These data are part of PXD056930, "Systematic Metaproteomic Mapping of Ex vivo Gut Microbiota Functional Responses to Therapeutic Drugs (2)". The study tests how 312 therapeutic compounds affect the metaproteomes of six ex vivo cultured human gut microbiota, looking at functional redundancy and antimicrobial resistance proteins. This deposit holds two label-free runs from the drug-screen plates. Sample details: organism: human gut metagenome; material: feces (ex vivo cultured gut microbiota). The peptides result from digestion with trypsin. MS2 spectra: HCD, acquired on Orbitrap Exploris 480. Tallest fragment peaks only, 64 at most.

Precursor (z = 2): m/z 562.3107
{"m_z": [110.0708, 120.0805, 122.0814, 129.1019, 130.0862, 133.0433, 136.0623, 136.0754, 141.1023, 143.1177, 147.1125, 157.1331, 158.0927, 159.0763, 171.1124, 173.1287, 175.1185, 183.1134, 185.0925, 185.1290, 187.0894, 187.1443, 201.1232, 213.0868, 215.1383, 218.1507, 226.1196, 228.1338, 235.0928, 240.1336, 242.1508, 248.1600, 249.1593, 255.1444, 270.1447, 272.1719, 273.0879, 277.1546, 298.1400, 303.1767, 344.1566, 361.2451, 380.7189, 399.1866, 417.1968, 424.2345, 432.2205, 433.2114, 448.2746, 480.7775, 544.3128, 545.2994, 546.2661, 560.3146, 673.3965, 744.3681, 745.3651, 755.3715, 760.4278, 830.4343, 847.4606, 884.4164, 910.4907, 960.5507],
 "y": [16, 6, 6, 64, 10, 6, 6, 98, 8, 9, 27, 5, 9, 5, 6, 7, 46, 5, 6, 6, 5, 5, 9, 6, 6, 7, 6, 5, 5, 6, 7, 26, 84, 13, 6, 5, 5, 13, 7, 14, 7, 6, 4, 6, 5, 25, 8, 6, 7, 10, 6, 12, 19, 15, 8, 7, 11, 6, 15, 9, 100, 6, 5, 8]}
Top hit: YISSLKEQR (0.99)
PTMs: none
Precursor mass error: +3.1 ppm
Bond coverage: 8 of 8
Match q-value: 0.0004
Measured neutral mass: 1122.607 Da
Ion assignments: 136.0754 imm(Y), 158.0927 y1-NH3, 173.1287 internal-IS-CO, 175.1185 y1, 183.1134 internal-IS-H2O, 201.1232 internal-IS, 249.1593 a2, 277.1546 b2, 303.1767 y2, 380.7189 y6^2, 424.2345 y7^2, 432.2205 y3, 433.2114 b4-H2O, 480.7775 y8^2, 560.3146 y4, 673.3965 y5, 760.4278 y6, 830.4343 y7-NH3, 847.4606 y7, 960.5507 y8